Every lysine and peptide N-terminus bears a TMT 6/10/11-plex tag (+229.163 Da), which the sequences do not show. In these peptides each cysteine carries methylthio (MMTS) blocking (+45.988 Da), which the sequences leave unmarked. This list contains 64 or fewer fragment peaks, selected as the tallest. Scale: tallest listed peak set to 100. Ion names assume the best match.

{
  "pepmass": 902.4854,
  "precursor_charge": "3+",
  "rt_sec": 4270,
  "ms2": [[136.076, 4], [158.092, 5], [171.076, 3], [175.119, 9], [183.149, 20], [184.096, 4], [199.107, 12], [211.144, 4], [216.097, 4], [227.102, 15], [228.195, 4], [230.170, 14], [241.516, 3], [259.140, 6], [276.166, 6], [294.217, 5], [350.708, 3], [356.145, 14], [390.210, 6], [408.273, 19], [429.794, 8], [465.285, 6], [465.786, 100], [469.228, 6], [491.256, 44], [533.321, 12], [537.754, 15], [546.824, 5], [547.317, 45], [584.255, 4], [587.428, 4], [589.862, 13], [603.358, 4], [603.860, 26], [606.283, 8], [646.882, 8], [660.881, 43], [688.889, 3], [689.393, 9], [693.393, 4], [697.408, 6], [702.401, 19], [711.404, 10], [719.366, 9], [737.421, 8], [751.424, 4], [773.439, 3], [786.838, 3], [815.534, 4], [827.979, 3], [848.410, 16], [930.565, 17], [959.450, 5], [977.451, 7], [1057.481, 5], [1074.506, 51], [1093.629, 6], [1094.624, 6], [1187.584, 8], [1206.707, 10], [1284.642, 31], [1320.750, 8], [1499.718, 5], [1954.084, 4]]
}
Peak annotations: 136.076 imm Y | 158.092 y1-NH3 | 175.119 y1 | 183.149 int. PL-CO | 199.107 int. TP | 211.144 int. PL | 216.097 int. NT | 227.102 int. PE | 230.170 intact tag | 259.140 y2-NH3 | 276.166 y2 | 294.217 b1++ | 356.145 int. PEE | 390.210 y3 | 408.273 b3++ | 465.786 b4++ | 469.228 int. LPEE | 491.256 y4 | 537.754 y9++ | 547.317 b5++ | 584.255 int. PEEID | 587.428 b1 | 603.860 b6++ | 606.283 y5 | 660.881 b7++ | 702.401 b8-H2O++ | 711.404 b8++ | 719.366 y6 | 751.424 b9-NH3++ | 815.534 b3 | 848.410 y7 | 930.565 b4 | 977.451 y8 | 1057.481 y9-NH3 | 1074.506 y9 | 1093.629 b5 | 1094.624 b5 iso1 | 1187.584 y10 | 1206.707 b6 | 1284.642 y11 | 1320.750 b7 | 1499.718 y13
Match: KLDDYLNTPLPEEIDTNTR - 0.99
Modified residues: only the fixed ones
Calculated mass: 2704.4325 Da
Mass error: +0.7 ppm
Explained intensity: 84%
Bond coverage: 17 of 18
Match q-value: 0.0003
Organism: Oryctolagus cuniculus
Order taken from the database: L2-D3

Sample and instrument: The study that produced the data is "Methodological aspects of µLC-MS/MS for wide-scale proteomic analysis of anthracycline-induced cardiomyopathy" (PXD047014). The material is from Oryctolagus cuniculus. Sample details: strain: New Zealand White; material: left ventricular myocardium; tmt channels: daunorubicin-treated and saline control, 3 animals each. Peptides were produced with trypsin as the protease. The measurements used Q Exactive as the mass spectrometer and HCD for fragmentation.